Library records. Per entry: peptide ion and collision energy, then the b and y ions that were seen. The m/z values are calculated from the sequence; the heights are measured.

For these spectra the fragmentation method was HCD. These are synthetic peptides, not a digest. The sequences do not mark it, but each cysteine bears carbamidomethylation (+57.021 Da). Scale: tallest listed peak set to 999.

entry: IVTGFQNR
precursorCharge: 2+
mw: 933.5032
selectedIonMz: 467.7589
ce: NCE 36
ms2:
- [175.119, 130, "y1"]
- [213.160, 130, "b2"]
- [282.648, 20, "y4^2"]
- [289.162, 40, "y2"]
- [417.220, 90, "y3"]
- [564.289, 90, "y4"]
- [621.310, 260, "y5"]
- [722.358, 999, "y6"]
- [821.426, 160, "y7"]

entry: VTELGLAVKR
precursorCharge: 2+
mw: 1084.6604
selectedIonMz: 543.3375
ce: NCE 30
ms2:
- [175.119, 130, "y1"]
- [201.123, 280, "b2"]
- [303.214, 60, "y2"]
- [322.216, 40, "y6^2"]
- [330.166, 220, "b3"]
- [378.758, 180, "y7^2"]
- [402.282, 80, "y3"]
- [443.279, 280, "y8^2"]
- [473.319, 250, "y4"]
- [493.803, 709, "y9^2"]
- [500.271, 30, "b5"]
- [586.404, 160, "y5"]
- [613.356, 10, "b6"]
- [643.425, 999, "y6"]
- [756.509, 549, "y7"]
- [885.552, 649, "y8"]
- [986.599, 180, "y9"]

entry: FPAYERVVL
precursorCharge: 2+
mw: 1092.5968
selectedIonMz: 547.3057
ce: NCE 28
ms2:
- [132.102, 40, "y1"]
- [231.170, 30, "y2"]
- [245.128, 140, "b2"]
- [316.166, 50, "b3"]
- [382.690, 20, "b6^2"]
- [432.224, 50, "b7^2"]
- [473.771, 999, "y8^2"]
- [481.758, 110, "b8^2"]
- [486.340, 30, "y4"]
- [615.382, 80, "y5"]
- [778.446, 210, "y6"]
- [849.483, 390, "y7"]
- [863.441, 20, "b7"]
- [946.536, 110, "y8"]
- [962.509, 10, "b8"]

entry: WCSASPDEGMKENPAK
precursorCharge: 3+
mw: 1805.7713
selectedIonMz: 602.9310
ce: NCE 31
ms2:
- [147.113, 140, "y1"]
- [218.150, 30, "y2"]
- [315.203, 210, "y3"]
- [347.117, 170, "b2"]
- [429.246, 100, "y4"]
- [437.726, 60, "y8^2"]
- [502.247, 220, "y9^2"]
- [558.288, 80, "y5"]
- [559.761, 70, "y10^2"]
- [608.287, 999, "y11^2"]
- [651.803, 579, "y12^2"]
- [686.383, 120, "y6"]
- [687.322, 190, "y13^2"]
- [730.838, 480, "y14^2"]
- [746.795, 20, "b13^2"]
- [810.853, 290, "y15^2"]
- [817.424, 40, "y7"]
- [874.445, 160, "y8"]
- [1003.488, 130, "y9"]
- [1118.515, 80, "y10"]
- [1215.567, 330, "y11"]
- [1302.599, 70, "y12"]

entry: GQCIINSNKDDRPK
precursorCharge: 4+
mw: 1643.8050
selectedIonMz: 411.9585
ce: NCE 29
ms2:
- [147.113, 80, "y1"]
- [186.087, 310, "b2"]
- [200.637, 30, "y3^2"]
- [244.166, 100, "y2"]
- [258.150, 320, "y4^2"]
- [315.664, 10, "y5^2"]
- [320.502, 20, "y8^3"]
- [346.118, 180, "b3"]
- [379.711, 80, "y6^2"]
- [396.211, 30, "y10^3"]
- [400.267, 130, "y3"]
- [436.733, 100, "y7^2"]
- [459.202, 50, "b4"]
- [480.249, 410, "y8^2"]
- [487.249, 70, "y12^3"]
- [515.294, 210, "y4"]
- [537.270, 999, "y9^2"]
- [593.812, 919, "y10^2"]
- [630.321, 350, "y5"]
- [650.354, 170, "y11^2"]
- [758.416, 130, "y6"]
- [872.458, 70, "y7"]
- [959.490, 80, "y8"]
- [1073.533, 20, "y9"]

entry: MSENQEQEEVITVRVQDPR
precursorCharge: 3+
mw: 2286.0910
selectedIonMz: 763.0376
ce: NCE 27
ms2:
- [175.119, 10, "y1"]
- [219.080, 40, "b2"]
- [272.172, 999, "y2"]
- [348.122, 20, "b3"]
- [462.165, 50, "b4"]
- [485.775, 30, "y8^2"]
- [542.317, 30, "y9^2"]
- [590.224, 50, "b5"]
- [591.851, 10, "y10^2"]
- [656.373, 20, "y11^2"]
- [720.894, 70, "y12^2"]
- [784.923, 130, "y13^2"]
- [849.444, 180, "y14^2"]
- [913.474, 70, "y15^2"]
- [970.495, 140, "y16^2"]
- [1008.471, 160, "b17^2"]
- [1035.016, 50, "y17^2"]
- [1078.533, 50, "y18^2"]
- [1204.479, 20, "b10"]

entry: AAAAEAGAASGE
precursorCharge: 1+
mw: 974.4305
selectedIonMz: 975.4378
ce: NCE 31
ms2:
- [143.081, 120, "b2"]
- [214.119, 310, "b3"]
- [285.156, 280, "b4"]
- [292.114, 160, "y3"]
- [414.198, 470, "b5"]
- [485.235, 300, "b6"]
- [491.210, 180, "y6"]
- [542.257, 999, "b7"]
- [562.247, 220, "y7"]
- [613.294, 779, "b8"]
- [684.331, 330, "b9"]

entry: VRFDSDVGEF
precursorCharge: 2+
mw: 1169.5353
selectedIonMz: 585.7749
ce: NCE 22
ms2:
- [166.086, 999, "y1"]
- [256.177, 30, "b2"]
- [295.129, 70, "y2"]
- [352.150, 160, "y3"]
- [410.203, 60, "b7^2"]
- [438.714, 140, "b8^2"]
- [451.219, 40, "y4"]
- [503.235, 290, "b9^2"]
- [518.272, 30, "b4"]
- [605.304, 20, "b5"]
- [720.331, 260, "b6"]
- [819.400, 709, "b7"]
- [876.421, 460, "b8"]
- [1005.464, 969, "b9"]

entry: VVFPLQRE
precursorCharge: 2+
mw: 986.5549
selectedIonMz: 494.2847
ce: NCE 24
ms2:
- [199.144, 549, "b2"]
- [304.162, 20, "y2"]
- [321.682, 240, "y5^2"]
- [346.213, 140, "b3"]
- [395.216, 999, "y6^2"]
- [432.220, 30, "y3"]
- [444.751, 20, "y7^2"]
- [545.304, 50, "y4"]
- [642.357, 919, "y5"]
- [789.425, 779, "y6"]
- [888.494, 40, "y7"]

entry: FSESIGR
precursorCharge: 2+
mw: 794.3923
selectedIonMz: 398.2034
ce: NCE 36
ms2:
- [175.119, 370, "y1"]
- [232.140, 260, "y2"]
- [235.108, 90, "b2"]
- [345.224, 160, "y3"]
- [432.257, 809, "y4"]
- [561.299, 599, "y5"]
- [648.331, 999, "y6"]